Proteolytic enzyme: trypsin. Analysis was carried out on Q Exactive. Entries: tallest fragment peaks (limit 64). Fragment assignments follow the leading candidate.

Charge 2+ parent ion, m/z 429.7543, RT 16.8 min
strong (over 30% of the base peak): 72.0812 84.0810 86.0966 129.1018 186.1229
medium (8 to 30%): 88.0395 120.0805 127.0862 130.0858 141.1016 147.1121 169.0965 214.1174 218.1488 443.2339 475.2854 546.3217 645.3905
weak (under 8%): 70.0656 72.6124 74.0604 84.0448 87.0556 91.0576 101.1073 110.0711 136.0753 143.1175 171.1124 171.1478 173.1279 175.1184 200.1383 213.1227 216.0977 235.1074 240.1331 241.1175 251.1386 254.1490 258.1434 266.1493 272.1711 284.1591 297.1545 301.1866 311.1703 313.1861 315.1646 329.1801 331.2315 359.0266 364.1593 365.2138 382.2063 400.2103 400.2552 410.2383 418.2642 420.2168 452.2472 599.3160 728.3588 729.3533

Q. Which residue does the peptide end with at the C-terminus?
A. Lysine, K.

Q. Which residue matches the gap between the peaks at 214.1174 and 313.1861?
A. That is a gap of 99.0687, so it matches valine (V) (residue mass 99.0684).

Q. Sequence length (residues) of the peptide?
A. The peptide is 9 residues long.

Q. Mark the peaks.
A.
* 72.0812 = V immonium
* 84.0810 = K-NH3 immonium
* 86.0966 = L/I immonium
* 87.0556 = a_1
* 101.1073 = K immonium
* 129.1018 = y_1-H2O
* 130.0858 = y_1-NH3
* 143.1175 = internal VA-CO
* 147.1121 = y_1
* 171.1124 = internal VA
* 186.1229 = a_2
* 200.1383 = y_2-H2O
* 214.1174 = b_2
* 216.0977 = internal AGS
* 218.1488 = y_2
* 313.1861 = b_3
* 315.1646 = internal VAGS
* 329.1801 = internal AGSL
* 331.2315 = y_3
* 400.2552 = y_4-H2O
* 418.2642 = y_4
* 475.2854 = y_5
* 546.3217 = y_6
* 645.3905 = y_7

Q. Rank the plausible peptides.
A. NVVAGSLAK - confident, 99%
Probable co-eluting peptide: KEFSFAK [z=2] - b_2 258.1434, y_3 365.2138, y_4 452.2472, y_5 599.3160, y_6 728.3588